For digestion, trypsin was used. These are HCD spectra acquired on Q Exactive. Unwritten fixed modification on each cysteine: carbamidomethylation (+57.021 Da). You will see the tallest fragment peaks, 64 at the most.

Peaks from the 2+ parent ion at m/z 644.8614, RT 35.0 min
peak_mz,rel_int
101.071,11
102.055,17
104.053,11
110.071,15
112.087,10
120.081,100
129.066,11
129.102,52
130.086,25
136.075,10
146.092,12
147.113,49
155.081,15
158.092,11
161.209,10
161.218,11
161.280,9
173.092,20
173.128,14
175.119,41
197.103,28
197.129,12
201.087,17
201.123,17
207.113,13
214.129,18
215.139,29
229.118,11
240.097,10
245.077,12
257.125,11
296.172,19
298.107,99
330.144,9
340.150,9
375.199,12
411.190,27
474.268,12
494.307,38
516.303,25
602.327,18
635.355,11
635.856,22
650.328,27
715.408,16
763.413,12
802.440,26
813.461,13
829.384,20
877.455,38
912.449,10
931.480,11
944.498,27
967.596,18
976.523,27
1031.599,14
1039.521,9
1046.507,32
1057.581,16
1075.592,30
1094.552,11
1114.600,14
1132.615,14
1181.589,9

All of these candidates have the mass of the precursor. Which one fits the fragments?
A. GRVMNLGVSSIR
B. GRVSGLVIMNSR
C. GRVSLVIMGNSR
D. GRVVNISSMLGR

D; GRVVNISSMLGR.

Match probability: 99%
Ion assignments: immonium M = 104.053, immonium R-17 = 112.087, y1-17 = 158.092, y1 = 175.119, b2-17 = 197.103, b2 = 214.129, b3-17 = 296.172, p-18^2 = 635.856, y6 = 650.328, y7 = 763.413, b8 = 813.461, y8 = 877.455, b9 = 944.498, y9 = 976.523, b10 = 1057.581, y10 = 1075.592, b11 = 1114.600